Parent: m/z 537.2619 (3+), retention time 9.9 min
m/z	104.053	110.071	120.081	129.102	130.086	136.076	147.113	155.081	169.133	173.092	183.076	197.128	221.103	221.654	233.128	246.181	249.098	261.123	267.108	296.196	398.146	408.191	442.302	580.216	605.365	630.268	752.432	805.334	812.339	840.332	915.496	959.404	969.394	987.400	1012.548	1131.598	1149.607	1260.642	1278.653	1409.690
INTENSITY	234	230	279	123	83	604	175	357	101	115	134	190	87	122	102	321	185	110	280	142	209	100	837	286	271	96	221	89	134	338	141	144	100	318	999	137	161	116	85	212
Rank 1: EAMEHPYFYPVVK, probability 0.99
Modified residues: none
Precursor mass error: -0.5 ppm
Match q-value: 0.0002
Order taken from the database: E1-A2, P10-V11
Fragment assignments: 104.053 (immonium M) | 110.071 (immonium H) | 120.081 (immonium F) | 129.102 (y1-H2O) | 130.086 (y1-NH3) | 136.076 (immonium Y) | 147.113 (y1) | 169.133 (internal PV-CO) | 173.092 (a2) | 183.076 (b2-H2O) | 197.128 (internal PV) | 221.654 (y4++) | 233.128 (internal PY-CO) | 246.181 (y2) | 249.098 (internal EH-H2O) | 261.123 (internal PY) | 267.108 (internal EH) | 296.196 (internal PVV) | 398.146 (internal MEH) | 408.191 (internal PYF) | 442.302 (y4) | 580.216 (b5-H2O) | 605.365 (y5) | 752.432 (y6) | 840.332 (b7-H2O) | 915.496 (y7) | 987.400 (b8-H2O) | 1012.548 (y8) | 1149.607 (y9) | 1260.642 (y10-H2O) | 1278.653 (y10) | 1409.690 (y11)

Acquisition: Enzyme: trypsin. The instrument used was Orbitrap Fusion Lumos.